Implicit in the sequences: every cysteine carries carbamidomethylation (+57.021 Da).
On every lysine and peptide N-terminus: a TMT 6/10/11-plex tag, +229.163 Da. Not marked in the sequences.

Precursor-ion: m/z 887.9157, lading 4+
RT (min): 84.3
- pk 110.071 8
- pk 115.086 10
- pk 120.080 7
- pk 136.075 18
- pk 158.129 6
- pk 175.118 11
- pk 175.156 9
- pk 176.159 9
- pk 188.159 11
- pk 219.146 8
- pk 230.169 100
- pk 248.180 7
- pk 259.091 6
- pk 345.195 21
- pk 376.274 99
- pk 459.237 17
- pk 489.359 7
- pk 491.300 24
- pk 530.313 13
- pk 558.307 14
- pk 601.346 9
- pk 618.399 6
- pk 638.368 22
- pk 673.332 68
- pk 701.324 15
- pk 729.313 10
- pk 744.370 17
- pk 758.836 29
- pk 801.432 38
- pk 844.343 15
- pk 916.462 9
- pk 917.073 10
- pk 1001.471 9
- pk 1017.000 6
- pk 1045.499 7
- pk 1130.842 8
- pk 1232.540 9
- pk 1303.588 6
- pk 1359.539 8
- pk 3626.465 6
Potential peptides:
  DNVDAQEREDDGKGEEEEEDYFDK | 0.99
PTMs: only the fixed ones
Formula: C140[13C]12H229N34[15N]3O60
Theoretical neutral mass: 3547.6319 Da
Precursor error: +0.5 ppm
Share of listed intensity explained: 77%
Backbone bonds with an ion: 15 of 23
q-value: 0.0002
Observed mass: 3547.634 Da
Residues the ladder does not order: Q6-E7, R8-D10, G12-E16
Matched peaks: 230.169 (intact tag), 376.274 (y1), 673.332 (b4), 801.432 (y4), 758.836 (b11++), 491.300 (y2), 638.368 (y3), 345.195 (b1), 136.075 (immonium Y), 459.237 (b2), 744.370 (b5), 701.324 (b10++), 558.307 (b3), 530.313 (a3), 1001.471 (b7), 916.462 (y5), 601.346 (int. GKGE), 120.080 (immonium F), 1045.499 (y6), 259.091 (int. EE), 1303.588 (y8)

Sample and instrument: The sample comes from Homo sapiens. Sample conditions: strain: KKU-213; material: biliary tract cancer cells; extract: whole proteome. The proteins underwent trypsin digestion. Source instrument: Q Exactive.